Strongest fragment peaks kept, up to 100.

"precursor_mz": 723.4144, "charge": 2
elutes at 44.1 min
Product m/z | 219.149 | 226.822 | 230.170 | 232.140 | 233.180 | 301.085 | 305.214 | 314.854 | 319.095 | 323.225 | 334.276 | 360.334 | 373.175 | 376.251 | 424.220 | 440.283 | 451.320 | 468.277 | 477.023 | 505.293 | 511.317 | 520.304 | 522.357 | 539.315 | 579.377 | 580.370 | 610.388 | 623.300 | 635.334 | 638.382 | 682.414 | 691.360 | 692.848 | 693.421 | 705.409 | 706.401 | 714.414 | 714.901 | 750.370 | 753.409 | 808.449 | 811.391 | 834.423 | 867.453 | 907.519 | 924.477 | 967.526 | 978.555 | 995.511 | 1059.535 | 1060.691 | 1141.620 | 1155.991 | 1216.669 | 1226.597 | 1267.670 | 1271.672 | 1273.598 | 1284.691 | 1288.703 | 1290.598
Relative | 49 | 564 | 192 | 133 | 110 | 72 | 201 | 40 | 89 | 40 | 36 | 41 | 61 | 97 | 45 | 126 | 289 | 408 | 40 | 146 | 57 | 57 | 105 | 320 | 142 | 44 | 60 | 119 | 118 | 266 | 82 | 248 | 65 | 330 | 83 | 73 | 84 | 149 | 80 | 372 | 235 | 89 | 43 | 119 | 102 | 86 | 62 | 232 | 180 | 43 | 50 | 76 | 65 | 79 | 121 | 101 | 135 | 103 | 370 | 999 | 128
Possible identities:
  (tmtpro)-YAVDNGAK(tmtpro) [99%]
PTMs: a TMTpro tag on the N-terminus and a TMTpro tag on K8 | Formula: C52[13C]14H106N12[15N]4O19 | Calculated monoisotopic mass: 1444.8171 Da | Precursor error: -2.0 ppm | Backbone bonds with an ion: 7 of 7 | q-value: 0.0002 | Protein's organism: Bdellovibrio bacteriovorus | Observed mass: 1444.814 Da | Order taken from the database: none
Interpreted peaks: 451.320 (y1); 522.357 (y2); 579.377 (y3); 693.421 (y4); 808.449 (y5); 907.519 (y6); 978.555 (y7); 468.277 (b1); 539.315 (b2); 638.382 (b3); 753.409 (b4); 867.453 (b5); 924.477 (b6); 995.511 (b7); 440.283 (a1); 511.317 (a2); 610.388 (a3); 714.414 (precursor-H2O++); 714.901 (precursor-NH3++); 305.214 (intact tag)

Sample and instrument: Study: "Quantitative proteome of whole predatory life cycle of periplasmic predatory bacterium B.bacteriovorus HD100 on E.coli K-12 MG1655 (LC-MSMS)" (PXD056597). The specimen is from Bdellovibrio bacteriovorus HD100. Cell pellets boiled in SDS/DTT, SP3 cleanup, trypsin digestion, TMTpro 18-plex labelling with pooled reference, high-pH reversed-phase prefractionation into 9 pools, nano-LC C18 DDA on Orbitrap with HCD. Conditions of this sample: strain: HD100 and K-12 MG1655; material: cell pellet; genotype: wild type; medium: Ca/HEPES buffer. Enzyme used for proteolysis: trypsin. Note that the instrument was Orbitrap Fusion Lumos.